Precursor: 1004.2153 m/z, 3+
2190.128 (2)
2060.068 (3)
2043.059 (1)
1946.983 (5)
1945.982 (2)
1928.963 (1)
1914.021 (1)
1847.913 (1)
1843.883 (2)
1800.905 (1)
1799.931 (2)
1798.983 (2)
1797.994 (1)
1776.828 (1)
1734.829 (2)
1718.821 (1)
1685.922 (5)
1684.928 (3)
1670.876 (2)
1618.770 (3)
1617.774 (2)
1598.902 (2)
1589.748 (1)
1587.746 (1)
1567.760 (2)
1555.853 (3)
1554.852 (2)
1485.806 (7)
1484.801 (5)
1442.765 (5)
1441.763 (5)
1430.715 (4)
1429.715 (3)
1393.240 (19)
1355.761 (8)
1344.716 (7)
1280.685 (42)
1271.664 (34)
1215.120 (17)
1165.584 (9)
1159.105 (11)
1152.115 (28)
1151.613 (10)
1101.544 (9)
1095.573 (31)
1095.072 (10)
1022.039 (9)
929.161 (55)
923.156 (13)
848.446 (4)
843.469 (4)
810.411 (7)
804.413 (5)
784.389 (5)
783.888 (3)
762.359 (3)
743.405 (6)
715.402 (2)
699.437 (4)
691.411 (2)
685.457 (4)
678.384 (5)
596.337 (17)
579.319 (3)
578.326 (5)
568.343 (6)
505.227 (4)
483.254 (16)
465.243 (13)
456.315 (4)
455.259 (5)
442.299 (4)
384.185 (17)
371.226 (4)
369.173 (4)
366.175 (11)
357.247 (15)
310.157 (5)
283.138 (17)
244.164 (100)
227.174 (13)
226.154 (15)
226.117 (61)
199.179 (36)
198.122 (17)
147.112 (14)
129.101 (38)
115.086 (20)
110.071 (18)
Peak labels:
* 147.11 = y1 +K
* 244.16 = y2 +P
* 357.25 = y3 +I
* 456.32 = y4 +V
* 685.46 = y6 +TK
* 1355.76 = y12
* 678.38 = y12²⁺
* 1484.80 = y13 +E
* 1684.93 = y15 +SI
* 1797.99 = y16 +I
* 1095.07 = y19²⁺ +FED
* 1151.61 = y20²⁺ +I
* 227.17 = b2 +LL
* 129.10 = y1-H2O
* 226.15 = y2-H2O
* 1271.66 = y23-NH3²⁺
* 691.41 = b7-H2O
* 199.18 = a2
* 283.14 = int(PQG)
* 371.23 = int(GTVI)
* 384.19 = int(PQGT)
* 442.30 = int(TKVI)
* 483.25 = int(PQGTV)
* 505.23 = int(IFED)
* 596.34 = int(PQGTVI)
* 110.07 = H immonium
* 1485.81 = y13 13C
* 1685.92 = y15 13C
* 1798.98 = y16 13C
Candidate sequences:
1. LLPQGTVIFEDISIEHFEGTVTKVIPK: 90%
Modified residues: none
Molecular formula: C140H224N32O41
Monoisotopic mass: 3009.6427 Da
Matched intensity: 46%
Species: Homo sapiens
Measured neutral mass: 3009.624 Da

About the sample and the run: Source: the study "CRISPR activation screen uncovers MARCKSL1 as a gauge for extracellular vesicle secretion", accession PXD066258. This sample is of Homo sapiens origin. Protease: trypsin. Which fragmentation method? HCD.